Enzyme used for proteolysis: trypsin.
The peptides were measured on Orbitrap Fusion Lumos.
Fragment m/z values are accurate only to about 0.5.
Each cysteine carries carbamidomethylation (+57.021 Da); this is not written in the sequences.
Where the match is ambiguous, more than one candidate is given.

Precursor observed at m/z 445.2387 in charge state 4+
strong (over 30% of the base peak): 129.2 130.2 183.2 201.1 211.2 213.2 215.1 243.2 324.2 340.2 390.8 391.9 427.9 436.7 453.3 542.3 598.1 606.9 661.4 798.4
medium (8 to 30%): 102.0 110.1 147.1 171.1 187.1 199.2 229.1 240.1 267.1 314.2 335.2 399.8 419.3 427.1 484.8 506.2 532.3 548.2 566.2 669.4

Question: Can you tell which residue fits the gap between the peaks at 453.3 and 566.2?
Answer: Here the gap is 112.9, a match for leucine or isoleucine (L/I) with its residue mass of 113.1.

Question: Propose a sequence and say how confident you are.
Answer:
  LEPIIEDAVEHEQKK - firm, 99%

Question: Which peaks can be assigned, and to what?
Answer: 243.2 b2, 215.1 a2, 453.3 b4, 542.3 y9(2+), 340.2 b3, 606.9 y10(2+), 798.4 y6, 147.1 y1, 669.4 y5, 484.8 y8(2+), 335.2 y5(2+), 110.1 imm. H, 566.2 b5, 399.8 y6(2+), 532.3 y4

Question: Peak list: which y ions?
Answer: y1, y4, y5, y6, y8, y9 and y10.

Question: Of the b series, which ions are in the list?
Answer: b2, b3, b4 and b5.